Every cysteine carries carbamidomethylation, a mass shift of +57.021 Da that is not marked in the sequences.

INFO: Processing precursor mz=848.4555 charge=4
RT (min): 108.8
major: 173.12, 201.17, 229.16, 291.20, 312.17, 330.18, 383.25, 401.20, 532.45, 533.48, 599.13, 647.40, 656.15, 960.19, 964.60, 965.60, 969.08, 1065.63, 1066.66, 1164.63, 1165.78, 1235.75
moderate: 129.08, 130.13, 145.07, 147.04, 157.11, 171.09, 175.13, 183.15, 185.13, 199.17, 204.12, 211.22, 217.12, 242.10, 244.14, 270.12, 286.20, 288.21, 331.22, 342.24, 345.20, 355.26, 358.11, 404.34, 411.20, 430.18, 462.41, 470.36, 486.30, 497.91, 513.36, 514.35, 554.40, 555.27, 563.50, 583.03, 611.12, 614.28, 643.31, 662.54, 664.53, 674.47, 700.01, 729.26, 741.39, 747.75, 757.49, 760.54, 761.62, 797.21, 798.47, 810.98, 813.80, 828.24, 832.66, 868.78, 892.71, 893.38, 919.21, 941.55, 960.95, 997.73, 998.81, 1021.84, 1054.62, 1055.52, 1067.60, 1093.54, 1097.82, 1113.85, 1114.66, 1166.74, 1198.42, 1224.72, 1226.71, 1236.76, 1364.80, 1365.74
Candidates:
1. LDTALSDARPTTVLTTAAVEEAVTGFLDKLSGK (99%)
Modifications: none
Precursor mass error: -0.0 ppm
Share of listed intensity explained: 46%
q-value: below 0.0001
Order taken from the database: L1-D2, L5-L14, T15-A17, V19-E20, G25-F26
Peak annotations: 129.08 is y1-H2O | 147.04 is y1 | 201.17 is a2 | 204.12 is y2 | 229.16 is b2 | 291.20 is y3 | 312.17 is b3-H2O | 330.18 is b3 | 383.25 is b4-H2O | 401.20 is b4 | 404.34 is y4 | 486.30 is a5 | 532.45 is y5 | 533.48 is y10²⁺ | 583.03 is y11²⁺ | 647.40 is y6 | 760.54 is y7 | 797.21 is y15²⁺ | 832.66 is y16²⁺ | 960.19 is y28³⁺ or y19-H2O²⁺ | 964.60 is y9 | 965.60 is y9 isotope | 969.08 is y19²⁺ | 997.73 is y29³⁺ | 1065.63 is y10 | 1066.66 is y10 isotope | 1164.63 is y11 | 1224.72 is y24²⁺ or b12-H2O | 1235.75 is y12 | 1236.76 is y12 isotope | 1364.80 is y13

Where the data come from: Source organism: Mycolicibacterium smegmatis. Experimental condition: material: whole cells; medium: Middlebrook 7H9; time: mid-exponential phase (OD600 0.8); genotype: wild type. The proteins had been digested by trypsin. Spectra were acquired on Orbitrap Fusion. Expect fragment mass errors of up to 0.5 m/z.